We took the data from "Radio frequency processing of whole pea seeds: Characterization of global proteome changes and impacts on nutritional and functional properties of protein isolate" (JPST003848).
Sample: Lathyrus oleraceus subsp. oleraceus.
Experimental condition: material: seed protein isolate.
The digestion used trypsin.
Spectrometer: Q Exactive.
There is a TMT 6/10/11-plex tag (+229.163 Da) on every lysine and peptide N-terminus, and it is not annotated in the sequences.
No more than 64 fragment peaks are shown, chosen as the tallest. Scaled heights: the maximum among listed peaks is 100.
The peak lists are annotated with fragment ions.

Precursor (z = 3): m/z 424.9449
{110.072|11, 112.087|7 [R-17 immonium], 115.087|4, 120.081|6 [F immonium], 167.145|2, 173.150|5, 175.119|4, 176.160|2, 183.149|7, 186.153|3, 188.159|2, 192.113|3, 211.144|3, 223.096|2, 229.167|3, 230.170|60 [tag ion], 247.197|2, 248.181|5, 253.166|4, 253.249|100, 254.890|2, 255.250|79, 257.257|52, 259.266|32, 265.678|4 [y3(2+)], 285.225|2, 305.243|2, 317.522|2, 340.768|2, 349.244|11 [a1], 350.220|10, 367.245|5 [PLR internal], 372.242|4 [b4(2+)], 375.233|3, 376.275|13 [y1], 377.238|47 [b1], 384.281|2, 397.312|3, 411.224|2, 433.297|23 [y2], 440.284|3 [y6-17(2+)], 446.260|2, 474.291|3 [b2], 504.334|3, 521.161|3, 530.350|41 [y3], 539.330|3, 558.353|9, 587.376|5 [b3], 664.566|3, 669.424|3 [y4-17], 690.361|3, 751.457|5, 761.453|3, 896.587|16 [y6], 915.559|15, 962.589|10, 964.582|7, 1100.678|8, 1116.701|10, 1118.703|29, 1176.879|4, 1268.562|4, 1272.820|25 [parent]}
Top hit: FPLRPGK [99%]
Error: +0.7 ppm | Matched intensity: 37% | Backbone bonds with an ion: 6 of 6 | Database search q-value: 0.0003 | Observed mass: 1271.813 Da